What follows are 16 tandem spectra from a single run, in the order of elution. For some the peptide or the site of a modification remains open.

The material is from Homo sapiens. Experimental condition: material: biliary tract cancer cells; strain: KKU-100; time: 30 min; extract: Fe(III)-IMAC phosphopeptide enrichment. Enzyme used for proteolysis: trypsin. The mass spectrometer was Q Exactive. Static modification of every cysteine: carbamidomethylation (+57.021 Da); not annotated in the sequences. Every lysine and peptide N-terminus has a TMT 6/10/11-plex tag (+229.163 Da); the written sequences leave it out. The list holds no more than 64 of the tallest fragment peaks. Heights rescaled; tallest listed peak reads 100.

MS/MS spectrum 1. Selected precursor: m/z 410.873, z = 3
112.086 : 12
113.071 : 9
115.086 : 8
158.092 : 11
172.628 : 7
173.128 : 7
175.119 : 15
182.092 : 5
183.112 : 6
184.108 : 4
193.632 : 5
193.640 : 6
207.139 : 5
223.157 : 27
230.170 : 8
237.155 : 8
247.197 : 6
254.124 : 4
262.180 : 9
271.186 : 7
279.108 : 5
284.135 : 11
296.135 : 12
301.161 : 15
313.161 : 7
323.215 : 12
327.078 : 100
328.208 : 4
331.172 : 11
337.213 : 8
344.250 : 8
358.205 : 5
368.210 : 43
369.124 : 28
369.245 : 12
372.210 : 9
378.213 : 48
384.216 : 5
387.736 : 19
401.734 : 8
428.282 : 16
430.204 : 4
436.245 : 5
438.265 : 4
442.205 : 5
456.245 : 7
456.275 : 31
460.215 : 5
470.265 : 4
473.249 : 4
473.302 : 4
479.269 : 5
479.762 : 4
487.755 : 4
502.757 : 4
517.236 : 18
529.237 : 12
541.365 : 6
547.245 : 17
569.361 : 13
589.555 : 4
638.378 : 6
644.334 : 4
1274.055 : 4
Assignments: 175.12 = y1 | 193.64 = b1^2 | 473.30 = b2 | 237.16 = b2^2 | 337.21 = b4^2 | 401.73 = b5^2 | 158.09 = y1-17 | 331.17 = y3-98 | 460.22 = y4-98 | 547.25 = y5-98 | 456.28 = b2-17 | 569.36 = b3-17 | 328.21 = b4-18^2 | 436.25 = b6-98^2 | 479.76 = b7-98^2 | 378.21 = precursor-98^3 | 112.09 = imm. R-17 | 230.17 = intact tag
Ranking:
#1 RSISES[Phospho]SR (prob. 65%)
#2 RSISESS[Phospho]R (prob. 35%)
The doubt is over which residue is modified.

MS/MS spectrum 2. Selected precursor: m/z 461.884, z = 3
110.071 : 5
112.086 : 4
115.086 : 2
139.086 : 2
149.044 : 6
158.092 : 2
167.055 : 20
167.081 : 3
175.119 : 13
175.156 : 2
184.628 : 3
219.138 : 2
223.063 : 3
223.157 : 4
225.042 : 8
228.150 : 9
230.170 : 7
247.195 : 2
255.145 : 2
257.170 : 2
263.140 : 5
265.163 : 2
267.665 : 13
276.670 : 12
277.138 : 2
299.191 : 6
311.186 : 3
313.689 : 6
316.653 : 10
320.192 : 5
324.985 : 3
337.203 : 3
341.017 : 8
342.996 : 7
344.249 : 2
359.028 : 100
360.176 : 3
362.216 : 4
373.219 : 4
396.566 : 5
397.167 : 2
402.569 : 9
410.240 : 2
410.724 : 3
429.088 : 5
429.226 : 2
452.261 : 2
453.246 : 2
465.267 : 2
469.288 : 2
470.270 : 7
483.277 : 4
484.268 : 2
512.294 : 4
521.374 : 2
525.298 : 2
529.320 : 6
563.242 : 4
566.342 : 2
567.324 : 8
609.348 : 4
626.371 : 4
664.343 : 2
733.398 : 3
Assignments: 175.12 = y1 | 529.32 = y4 | 265.16 = y4^2 | 626.37 = y5 | 313.69 = y5^2 | 362.22 = y6^2 | 397.17 = b1 | 158.09 = y1-17 | 512.29 = y4-17 | 609.35 = y5-17 | 563.24 = b3-98 | 429.23 = precursor-98^3 | 112.09 = imm. R-17 | 230.17 = intact tag
Ranking:
#1 S[Phospho]PS[Phospho]PPPTRR (prob. 75%)

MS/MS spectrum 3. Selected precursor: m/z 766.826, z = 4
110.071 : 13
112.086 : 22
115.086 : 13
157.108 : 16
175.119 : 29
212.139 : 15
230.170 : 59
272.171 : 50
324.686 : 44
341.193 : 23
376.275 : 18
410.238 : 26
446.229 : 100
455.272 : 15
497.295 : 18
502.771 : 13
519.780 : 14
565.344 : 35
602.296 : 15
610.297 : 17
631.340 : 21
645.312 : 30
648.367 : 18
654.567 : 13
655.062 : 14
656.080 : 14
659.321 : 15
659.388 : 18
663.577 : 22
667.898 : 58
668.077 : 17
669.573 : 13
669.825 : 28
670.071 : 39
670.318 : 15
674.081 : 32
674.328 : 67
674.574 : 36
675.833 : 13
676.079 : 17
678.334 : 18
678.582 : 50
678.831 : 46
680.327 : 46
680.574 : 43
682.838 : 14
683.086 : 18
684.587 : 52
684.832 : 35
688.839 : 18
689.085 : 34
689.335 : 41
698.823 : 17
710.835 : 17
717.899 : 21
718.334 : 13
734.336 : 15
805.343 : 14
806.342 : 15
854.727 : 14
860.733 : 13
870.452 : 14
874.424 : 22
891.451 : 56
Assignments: no ion series assigned
Ranking: unassigned

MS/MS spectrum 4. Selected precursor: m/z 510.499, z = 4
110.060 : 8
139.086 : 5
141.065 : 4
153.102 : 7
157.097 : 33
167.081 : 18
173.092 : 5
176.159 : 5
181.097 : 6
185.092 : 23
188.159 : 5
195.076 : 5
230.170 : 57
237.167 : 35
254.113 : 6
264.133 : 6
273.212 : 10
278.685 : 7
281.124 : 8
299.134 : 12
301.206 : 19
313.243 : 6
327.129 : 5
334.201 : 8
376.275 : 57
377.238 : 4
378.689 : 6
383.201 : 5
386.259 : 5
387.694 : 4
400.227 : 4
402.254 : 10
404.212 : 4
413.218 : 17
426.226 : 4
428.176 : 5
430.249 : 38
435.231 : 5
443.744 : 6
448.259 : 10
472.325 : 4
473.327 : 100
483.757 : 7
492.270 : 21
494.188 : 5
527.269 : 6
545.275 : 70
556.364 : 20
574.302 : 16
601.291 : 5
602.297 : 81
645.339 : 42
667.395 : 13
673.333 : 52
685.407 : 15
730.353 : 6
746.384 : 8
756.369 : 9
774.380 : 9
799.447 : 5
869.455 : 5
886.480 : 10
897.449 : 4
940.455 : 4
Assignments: 376.28 = y1 | 473.33 = y2 | 237.17 = y2^2 | 301.21 = b1 | 430.25 = b2 | 545.28 = b3 | 602.30 = b4 | 673.33 = b5 | 774.38 = b6 | 556.36 = y3-98 | 278.69 = y3-98^2 | 685.41 = y4-98 | 799.45 = y5-98 | 400.23 = y5-98^2 | 886.48 = y6-98 | 443.74 = y6-98^2 | 492.27 = y7-98^2 | 527.27 = b3-18 | 756.37 = b6-18 | 940.46 = b8-18 | 273.21 = a1 | 402.25 = a2 | 574.30 = a4 | 645.34 = a5 | 746.38 = a6 | 157.10 = internal-PS-28 | 167.08 = internal-PS-18 | 173.09 = internal-AT | 185.09 = internal-PS | 281.12 = internal-PSN-18 | 299.13 = internal-PSN | 428.18 = internal-PSNE | 230.17 = intact tag
Ranking:
#1 AEDGATPSPSNET[Phospho]PK (prob. 99%)

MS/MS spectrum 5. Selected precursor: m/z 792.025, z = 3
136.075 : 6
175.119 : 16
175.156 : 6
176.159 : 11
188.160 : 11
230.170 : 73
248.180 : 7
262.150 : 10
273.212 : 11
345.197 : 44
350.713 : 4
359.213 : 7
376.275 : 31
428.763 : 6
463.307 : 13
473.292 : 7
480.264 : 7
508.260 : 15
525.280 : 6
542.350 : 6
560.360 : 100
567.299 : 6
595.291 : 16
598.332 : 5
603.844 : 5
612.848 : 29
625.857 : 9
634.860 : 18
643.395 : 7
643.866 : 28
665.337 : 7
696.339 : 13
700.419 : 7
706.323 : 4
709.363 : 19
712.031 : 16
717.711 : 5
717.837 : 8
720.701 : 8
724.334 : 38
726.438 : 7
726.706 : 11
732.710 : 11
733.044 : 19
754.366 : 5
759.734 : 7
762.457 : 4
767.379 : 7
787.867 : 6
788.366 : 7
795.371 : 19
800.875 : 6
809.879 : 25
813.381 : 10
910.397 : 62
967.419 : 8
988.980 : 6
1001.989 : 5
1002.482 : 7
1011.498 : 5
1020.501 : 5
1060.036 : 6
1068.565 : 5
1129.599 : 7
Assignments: 376.28 = y1 | 463.31 = y2 | 560.36 = y3 | 345.20 = b1 | 508.26 = b2 | 595.29 = b3 | 724.33 = b4 | 795.37 = b5 | 910.40 = b6 | 967.42 = b7 | 542.35 = y3-18 | 643.40 = y4-98 | 706.32 = b4-18 | 717.84 = b11-98^2 | 480.26 = a2 | 567.30 = a3 | 696.34 = a4 | 767.38 = a5 | 136.08 = imm. Y | 230.17 = intact tag
Ranking:
#1 DYSEADGLS[Phospho]ERTT[Phospho]PSK (prob. 70%)
#2 DYSEADGLSERT[Phospho]T[Phospho]PSK (prob. 20%)
#3 DYSEADGLS[Phospho]ERT[Phospho]TPSK (prob. 5%)
The doubt is over which residue is modified.

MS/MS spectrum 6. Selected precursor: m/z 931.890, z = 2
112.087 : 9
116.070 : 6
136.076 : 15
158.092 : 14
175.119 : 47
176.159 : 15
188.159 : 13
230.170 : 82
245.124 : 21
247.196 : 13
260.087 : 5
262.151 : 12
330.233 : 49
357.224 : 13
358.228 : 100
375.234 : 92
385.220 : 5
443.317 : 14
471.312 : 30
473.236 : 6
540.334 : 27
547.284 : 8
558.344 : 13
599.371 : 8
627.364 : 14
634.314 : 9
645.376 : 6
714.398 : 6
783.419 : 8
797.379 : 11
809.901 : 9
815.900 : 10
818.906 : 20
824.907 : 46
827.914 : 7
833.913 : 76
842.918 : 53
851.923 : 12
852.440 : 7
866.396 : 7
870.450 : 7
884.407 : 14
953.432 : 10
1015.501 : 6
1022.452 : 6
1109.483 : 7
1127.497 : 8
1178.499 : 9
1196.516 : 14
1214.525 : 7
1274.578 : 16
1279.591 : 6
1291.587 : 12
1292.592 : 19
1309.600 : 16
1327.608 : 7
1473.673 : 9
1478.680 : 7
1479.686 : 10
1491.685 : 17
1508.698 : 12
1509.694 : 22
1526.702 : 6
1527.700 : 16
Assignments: 175.12 = y1 | 262.15 = y2 | 375.23 = y3 | 547.28 = y5 | 634.31 = y6 | 797.38 = y7 | 884.41 = y8 | 358.23 = b1 | 471.31 = b2 | 558.34 = b3 | 645.38 = b4 | 158.09 = y1-17 | 245.12 = y2-17 | 357.22 = y3-18 | 473.24 = y4-17 | 866.40 = y8-18 | 953.43 = y9-98 | 540.33 = b3-18 | 627.36 = b4-18 | 714.40 = b5-98 | 330.23 = a1 | 443.32 = a2 | 260.09 = internal-SGD | 112.09 = imm. R-17 | 136.08 = imm. Y | 230.17 = intact tag
Ranking:
#1 QLSSS[Phospho]S[Phospho]SYSGDISR (prob. 60%)
#2 QLS[Phospho]SSS[Phospho]SYSGDISR (prob. 15%)
#3 QLSSS[Phospho]SS[Phospho]YSGDISR (prob. 10%)
#4 QLSS[Phospho]SS[Phospho]SYSGDISR (prob. 5%)
The doubt is over which residue is modified.

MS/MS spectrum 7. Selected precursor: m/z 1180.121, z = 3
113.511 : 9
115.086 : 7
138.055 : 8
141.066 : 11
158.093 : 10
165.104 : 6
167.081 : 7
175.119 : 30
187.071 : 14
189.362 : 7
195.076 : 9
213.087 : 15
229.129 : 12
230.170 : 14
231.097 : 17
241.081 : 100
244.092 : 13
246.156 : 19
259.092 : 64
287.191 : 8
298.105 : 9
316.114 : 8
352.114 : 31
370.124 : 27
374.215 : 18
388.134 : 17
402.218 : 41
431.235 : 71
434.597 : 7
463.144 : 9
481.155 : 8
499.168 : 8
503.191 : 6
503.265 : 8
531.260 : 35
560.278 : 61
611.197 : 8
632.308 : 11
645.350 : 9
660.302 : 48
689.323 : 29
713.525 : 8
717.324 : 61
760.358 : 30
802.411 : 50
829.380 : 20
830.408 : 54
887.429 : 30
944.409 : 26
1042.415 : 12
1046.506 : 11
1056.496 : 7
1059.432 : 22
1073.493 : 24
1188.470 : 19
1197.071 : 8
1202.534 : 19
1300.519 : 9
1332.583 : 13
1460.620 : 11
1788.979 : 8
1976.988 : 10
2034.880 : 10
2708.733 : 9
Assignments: no ion series assigned
Ranking: no peptide assigned

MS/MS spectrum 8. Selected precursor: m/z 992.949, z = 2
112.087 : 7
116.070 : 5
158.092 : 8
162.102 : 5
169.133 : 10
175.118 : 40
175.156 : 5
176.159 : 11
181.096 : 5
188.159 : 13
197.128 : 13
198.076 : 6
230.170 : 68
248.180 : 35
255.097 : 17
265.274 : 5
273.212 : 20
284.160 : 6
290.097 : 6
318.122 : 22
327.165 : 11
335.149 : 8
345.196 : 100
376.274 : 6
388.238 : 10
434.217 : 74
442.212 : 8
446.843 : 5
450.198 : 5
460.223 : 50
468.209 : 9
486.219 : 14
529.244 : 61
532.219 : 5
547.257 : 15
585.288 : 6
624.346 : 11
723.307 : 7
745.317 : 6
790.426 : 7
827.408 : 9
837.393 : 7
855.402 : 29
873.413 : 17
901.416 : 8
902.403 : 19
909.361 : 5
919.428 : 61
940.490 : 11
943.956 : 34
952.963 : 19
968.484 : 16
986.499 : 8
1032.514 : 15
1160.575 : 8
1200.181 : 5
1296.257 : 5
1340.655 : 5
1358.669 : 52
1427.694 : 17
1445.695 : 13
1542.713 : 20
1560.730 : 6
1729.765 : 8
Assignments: no ion series assigned
Ranking: none found

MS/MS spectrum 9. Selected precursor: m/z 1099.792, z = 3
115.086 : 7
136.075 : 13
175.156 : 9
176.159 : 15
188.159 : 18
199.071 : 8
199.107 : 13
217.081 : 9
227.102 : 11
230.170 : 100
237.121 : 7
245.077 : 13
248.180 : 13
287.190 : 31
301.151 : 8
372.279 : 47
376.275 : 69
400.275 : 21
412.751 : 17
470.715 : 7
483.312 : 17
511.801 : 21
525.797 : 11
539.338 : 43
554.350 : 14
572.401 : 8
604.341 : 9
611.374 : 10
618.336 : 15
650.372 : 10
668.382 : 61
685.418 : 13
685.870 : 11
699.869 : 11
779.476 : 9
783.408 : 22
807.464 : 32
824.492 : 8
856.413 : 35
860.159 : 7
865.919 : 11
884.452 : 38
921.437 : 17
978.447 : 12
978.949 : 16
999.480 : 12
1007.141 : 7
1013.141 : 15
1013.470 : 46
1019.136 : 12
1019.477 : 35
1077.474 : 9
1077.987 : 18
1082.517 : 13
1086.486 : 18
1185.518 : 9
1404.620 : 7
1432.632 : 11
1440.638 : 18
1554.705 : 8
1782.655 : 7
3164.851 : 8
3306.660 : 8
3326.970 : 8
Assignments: 376.28 = y1 | 539.34 = y2 | 668.38 = y3 | 783.41 = y4 | 884.45 = y5 | 999.48 = y6 | 287.19 = b1 | 400.28 = b2 | 650.37 = y3-18 | 1082.52 = y7-98 | 483.31 = b3-64 | 554.35 = b4-64 | 824.49 = b7-64 | 372.28 = a2 | 136.08 = imm. Y | 230.17 = intact tag
Ranking:
#1 GLM[Oxidation]AGGRPEGQY[Phospho]SEDEDT[Phospho]DTDEYK (prob. 55%)
#2 GLM[Oxidation]AGGRPEGQYS[Phospho]EDEDT[Phospho]DTDEYK (prob. 35%)
The doubt is over which residue is modified.

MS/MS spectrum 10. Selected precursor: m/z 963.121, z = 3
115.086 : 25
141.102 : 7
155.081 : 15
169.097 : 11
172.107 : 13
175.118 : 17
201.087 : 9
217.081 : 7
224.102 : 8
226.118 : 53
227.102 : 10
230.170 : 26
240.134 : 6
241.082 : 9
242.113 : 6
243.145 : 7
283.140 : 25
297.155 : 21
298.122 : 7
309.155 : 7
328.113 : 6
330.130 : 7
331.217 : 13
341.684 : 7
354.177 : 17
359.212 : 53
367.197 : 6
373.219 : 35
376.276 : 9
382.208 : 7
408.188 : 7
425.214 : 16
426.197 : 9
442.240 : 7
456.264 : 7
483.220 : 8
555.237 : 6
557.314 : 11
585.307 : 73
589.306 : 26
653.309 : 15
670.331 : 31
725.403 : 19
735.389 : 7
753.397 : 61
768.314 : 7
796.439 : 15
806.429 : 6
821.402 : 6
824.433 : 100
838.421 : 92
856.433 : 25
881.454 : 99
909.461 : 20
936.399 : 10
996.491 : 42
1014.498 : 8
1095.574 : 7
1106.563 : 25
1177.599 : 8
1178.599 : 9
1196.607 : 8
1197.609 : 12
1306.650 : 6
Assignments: 175.12 = y1 | 373.22 = y3 | 768.31 = y6 | 936.40 = y8 | 359.21 = b1 | 456.26 = b2 | 585.31 = b3 | 753.40 = b5 | 824.43 = b6 | 881.45 = b7 | 1106.56 = b9 | 1177.60 = b10 | 1306.65 = b11 | 442.24 = y4-98 | 670.33 = y6-98 | 838.42 = y8-98 | 909.46 = y9-98 | 996.49 = y10-98 | 1196.61 = y12-98 | 735.39 = b5-18 | 806.43 = b6-18 | 331.22 = a1 | 557.31 = a3 | 725.40 = a5 | 796.44 = a6 | 141.10 = internal-PA-28 | 155.08 = internal-GP | 169.10 = internal-PA | 201.09 = internal-AE | 217.08 = internal-ES | 226.12 = internal-PQ | 227.10 = internal-PE | 240.13 = internal-PAA | 283.14 = internal-GPQ | 297.16 = internal-PQA | 330.13 = internal-AEE | 354.18 = internal-AGPQ | 426.20 = internal-PQAE | 555.24 = internal-PQAEE | 230.17 = intact tag | 1178.60 = b10 iso1 | 1197.61 = y12-98 iso1
Ranking:
#1 EPEPAAGPQAEESATVSAPAPMS[Phospho]PTR (prob. 99%)

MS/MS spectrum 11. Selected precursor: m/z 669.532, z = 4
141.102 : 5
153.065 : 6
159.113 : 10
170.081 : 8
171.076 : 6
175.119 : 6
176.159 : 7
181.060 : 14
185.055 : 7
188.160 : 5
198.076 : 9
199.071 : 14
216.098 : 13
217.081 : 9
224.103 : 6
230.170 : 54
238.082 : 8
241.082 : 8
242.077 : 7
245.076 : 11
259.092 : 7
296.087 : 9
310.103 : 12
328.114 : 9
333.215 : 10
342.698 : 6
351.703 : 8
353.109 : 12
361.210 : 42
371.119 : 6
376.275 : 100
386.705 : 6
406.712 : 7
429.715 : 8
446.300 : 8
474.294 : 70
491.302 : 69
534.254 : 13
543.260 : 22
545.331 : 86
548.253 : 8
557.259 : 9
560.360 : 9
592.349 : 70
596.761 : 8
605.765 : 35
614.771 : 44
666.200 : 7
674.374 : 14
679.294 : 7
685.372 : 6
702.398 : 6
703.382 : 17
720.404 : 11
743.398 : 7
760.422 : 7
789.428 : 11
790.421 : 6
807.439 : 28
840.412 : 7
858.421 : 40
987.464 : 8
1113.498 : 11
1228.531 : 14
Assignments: 376.28 = y1 | 491.30 = y2 | 592.35 = y3 | 720.40 = y4 | 807.44 = y5 | 361.21 = b1 | 474.29 = b2 | 545.33 = b3 | 674.37 = b4 | 702.40 = y4-18 | 703.38 = y4-17 | 351.70 = y4-18^2 | 789.43 = y5-18 | 743.40 = b5-98 | 858.42 = b6-98 | 987.46 = b7-98 | 333.22 = a1 | 446.30 = a2 | 199.07 = internal-ES-18 | 216.10 = internal-SQ | 217.08 = internal-ES | 241.08 = internal-EE-18 | 245.08 = internal-DE | 259.09 = internal-EE | 230.17 = intact tag
Ranking:
#1 MLAES[Phospho]DES[Phospho]GDEESVSQTDK (prob. 55%)
#2 MLAES[Phospho]DESGDEES[Phospho]VSQTDK (prob. 40%)
The doubt is over which residue is modified.

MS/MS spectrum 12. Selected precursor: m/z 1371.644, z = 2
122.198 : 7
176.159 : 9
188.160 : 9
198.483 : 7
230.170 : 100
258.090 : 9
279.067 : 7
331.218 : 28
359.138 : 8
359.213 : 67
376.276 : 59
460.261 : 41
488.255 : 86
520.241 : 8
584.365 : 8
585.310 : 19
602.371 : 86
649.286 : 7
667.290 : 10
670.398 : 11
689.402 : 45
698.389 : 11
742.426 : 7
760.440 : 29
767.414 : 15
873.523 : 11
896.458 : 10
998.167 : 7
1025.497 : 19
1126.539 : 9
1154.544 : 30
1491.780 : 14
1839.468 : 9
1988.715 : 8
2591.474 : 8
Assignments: 376.28 = y1 | 602.37 = y3 | 689.40 = y4 | 760.44 = y5 | 873.52 = y6 | 359.21 = b1 | 488.26 = b2 | 585.31 = b3 | 698.39 = b4 | 584.37 = y3-18 | 742.43 = y5-18 | 767.41 = b5-98 | 896.46 = b6-98 | 1025.50 = b7-98 | 1154.54 = b8-98 | 331.22 = a1 | 460.26 = a2 | 670.40 = a4 | 258.09 = internal-PC | 359.14 = internal-PCT | 230.17 = intact tag
Ranking:
#1 EEPLS[Phospho]EEEPCTSTAIASPEK (prob. 95%)

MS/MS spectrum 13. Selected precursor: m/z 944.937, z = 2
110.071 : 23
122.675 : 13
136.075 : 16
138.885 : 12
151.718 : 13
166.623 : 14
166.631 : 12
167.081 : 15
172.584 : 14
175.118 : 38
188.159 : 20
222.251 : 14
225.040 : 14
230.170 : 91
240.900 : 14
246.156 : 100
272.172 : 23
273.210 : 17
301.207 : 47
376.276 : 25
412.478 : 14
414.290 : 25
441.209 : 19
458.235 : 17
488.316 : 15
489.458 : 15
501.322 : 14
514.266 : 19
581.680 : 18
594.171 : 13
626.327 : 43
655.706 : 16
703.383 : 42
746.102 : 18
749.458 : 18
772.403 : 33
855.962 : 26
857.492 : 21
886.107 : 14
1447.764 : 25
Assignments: 175.12 = y1 | 246.16 = y2 | 458.24 = y4 | 626.33 = y6 | 301.21 = b1 | 414.29 = b2 | 501.32 = b3 | 703.38 = b5 | 441.21 = y4-17 | 772.40 = b6-98 | 273.21 = a1 | 230.17 = intact tag
Ranking:
#1 ALSSDS[Phospho]ILS[Phospho]PAPDAR (prob. 98%)

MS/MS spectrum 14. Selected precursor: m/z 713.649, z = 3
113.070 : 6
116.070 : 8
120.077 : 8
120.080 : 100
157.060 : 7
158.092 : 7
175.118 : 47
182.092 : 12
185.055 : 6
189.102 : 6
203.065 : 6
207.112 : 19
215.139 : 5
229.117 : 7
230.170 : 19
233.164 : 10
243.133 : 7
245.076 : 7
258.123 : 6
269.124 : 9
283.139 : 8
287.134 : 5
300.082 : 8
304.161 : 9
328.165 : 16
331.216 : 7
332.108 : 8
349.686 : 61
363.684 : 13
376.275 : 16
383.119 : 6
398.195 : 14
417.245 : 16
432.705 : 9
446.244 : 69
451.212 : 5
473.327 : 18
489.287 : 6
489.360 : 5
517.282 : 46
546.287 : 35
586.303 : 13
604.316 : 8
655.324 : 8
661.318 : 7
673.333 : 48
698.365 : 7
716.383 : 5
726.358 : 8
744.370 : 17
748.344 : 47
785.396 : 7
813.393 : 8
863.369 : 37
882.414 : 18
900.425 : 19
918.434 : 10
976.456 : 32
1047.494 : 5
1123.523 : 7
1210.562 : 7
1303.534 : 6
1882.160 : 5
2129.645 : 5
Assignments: 175.12 = y1 | 304.16 = y2 | 417.25 = y3 | 546.29 = y4 | 661.32 = y5 | 748.34 = y6 | 863.37 = y7 | 976.46 = y8 | 1123.52 = y9 | 1210.56 = y10 | 331.22 = b1 | 446.24 = b2 | 517.28 = b3 | 604.32 = b4 | 158.09 = y1-17 | 287.13 = y2-17 | 586.30 = b4-18 | 673.33 = b5-98 | 744.37 = b6-98 | 918.43 = b8-98 | 489.29 = a3 | 185.06 = internal-DS-18 | 203.07 = internal-DS | 215.14 = internal-EL-28 | 229.12 = internal-LD | 243.13 = internal-EL | 245.08 = internal-DE | 332.11 = internal-SDE | 120.08 = imm. F | 230.17 = intact tag
Ranking:
#1 TDASS[Phospho]ASSFLDSDELER (prob. 70%)
#2 TDASSAS[Phospho]SFLDSDELER (prob. 20%)
The doubt is over which residue is modified.

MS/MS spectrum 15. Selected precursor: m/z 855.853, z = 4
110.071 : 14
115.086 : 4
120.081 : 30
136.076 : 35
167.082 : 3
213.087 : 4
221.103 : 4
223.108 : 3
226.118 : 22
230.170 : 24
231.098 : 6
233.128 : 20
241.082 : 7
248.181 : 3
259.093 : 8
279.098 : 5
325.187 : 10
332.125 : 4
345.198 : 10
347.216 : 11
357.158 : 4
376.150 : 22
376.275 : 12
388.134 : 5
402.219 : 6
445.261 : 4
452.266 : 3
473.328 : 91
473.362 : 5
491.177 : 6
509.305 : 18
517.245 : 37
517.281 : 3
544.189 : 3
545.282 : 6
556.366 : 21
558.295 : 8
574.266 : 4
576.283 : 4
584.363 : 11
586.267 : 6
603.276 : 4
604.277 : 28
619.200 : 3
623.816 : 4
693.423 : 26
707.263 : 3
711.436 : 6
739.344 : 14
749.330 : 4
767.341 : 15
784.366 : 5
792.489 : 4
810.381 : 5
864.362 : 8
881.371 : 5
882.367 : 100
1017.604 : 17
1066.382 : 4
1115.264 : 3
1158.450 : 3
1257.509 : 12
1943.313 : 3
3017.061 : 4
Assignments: 376.28 = y1 | 473.33 = y2 | 558.30 = y7^2 | 623.82 = y8^2 | 345.20 = b1 | 402.22 = b2 | 517.25 = b3 | 604.28 = b4 | 767.34 = b5 | 882.37 = b6 | 1257.51 = b9 | 556.37 = y3-98 | 693.42 = y4-98 | 347.22 = y4-98^2 | 792.49 = y5-98 | 1017.60 = y7-98 | 509.31 = y7-98^2 | 586.27 = b4-18 | 749.33 = b5-18 | 864.36 = b6-18 | 576.28 = a4 | 739.34 = a5 | 213.09 = internal-DP | 226.12 = internal-PQ | 231.10 = internal-TE | 241.08 = internal-EE-18 | 259.09 = internal-EE | 279.10 = internal-YD | 325.19 = internal-PQV | 357.16 = internal-MPQ | 376.15 = internal-YDP | 388.13 = internal-EEE | 491.18 = internal-DPYD | 110.07 = imm. H | 120.08 = imm. F | 136.08 = imm. Y | 230.17 = intact tag
Ranking:
#1 DGDSYDPYDFS[Phospho]DTEEEMPQVHT[Phospho]PK (prob. 55%)
#2 DGDSYDPYDFSDT[Phospho]EEEMPQVHT[Phospho]PK (prob. 40%)
The doubt is over which residue is modified.

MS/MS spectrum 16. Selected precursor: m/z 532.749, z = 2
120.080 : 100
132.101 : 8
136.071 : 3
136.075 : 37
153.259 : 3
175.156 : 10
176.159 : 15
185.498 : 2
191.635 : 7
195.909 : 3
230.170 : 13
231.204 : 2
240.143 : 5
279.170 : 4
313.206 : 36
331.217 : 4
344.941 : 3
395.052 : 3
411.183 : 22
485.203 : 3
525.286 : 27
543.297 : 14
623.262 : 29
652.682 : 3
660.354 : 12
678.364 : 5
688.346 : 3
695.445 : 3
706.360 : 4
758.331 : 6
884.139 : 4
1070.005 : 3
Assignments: no ion series assigned
Ranking: no confident match